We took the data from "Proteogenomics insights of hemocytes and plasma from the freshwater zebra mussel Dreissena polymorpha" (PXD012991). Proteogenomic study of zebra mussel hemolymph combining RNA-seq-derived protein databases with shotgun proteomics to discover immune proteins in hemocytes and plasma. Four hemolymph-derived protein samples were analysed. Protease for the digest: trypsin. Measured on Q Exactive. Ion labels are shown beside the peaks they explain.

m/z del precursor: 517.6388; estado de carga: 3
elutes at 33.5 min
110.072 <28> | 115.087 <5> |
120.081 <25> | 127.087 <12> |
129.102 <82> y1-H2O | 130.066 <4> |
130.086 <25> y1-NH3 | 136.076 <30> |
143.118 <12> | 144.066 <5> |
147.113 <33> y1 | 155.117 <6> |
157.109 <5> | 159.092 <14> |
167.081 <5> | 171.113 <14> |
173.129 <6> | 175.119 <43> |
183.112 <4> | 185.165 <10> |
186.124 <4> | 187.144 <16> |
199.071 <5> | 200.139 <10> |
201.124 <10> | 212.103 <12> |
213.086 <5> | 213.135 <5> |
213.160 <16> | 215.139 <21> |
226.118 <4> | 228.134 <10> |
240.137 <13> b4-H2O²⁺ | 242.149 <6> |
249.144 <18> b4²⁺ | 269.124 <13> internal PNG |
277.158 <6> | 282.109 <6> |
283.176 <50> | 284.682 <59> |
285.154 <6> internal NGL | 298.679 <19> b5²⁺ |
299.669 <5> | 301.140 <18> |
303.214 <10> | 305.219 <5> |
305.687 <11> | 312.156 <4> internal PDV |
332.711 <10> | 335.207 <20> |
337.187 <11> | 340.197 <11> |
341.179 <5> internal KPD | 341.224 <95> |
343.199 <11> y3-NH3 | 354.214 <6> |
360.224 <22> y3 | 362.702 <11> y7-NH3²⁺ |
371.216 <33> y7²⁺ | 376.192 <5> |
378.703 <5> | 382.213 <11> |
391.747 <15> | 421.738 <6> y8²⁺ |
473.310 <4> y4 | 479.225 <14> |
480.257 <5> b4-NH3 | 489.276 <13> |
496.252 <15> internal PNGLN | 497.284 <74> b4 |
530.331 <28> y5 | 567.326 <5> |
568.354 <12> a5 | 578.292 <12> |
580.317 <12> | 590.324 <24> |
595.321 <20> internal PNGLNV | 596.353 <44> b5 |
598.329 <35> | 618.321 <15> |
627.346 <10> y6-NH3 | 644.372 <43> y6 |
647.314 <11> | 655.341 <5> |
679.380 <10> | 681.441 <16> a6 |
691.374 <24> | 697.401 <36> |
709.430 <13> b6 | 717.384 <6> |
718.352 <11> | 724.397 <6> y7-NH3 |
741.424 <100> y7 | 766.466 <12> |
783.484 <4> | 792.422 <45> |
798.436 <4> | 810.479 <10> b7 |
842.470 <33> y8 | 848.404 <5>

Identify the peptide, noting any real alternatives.
RKPDVITPNGLNVK, 99%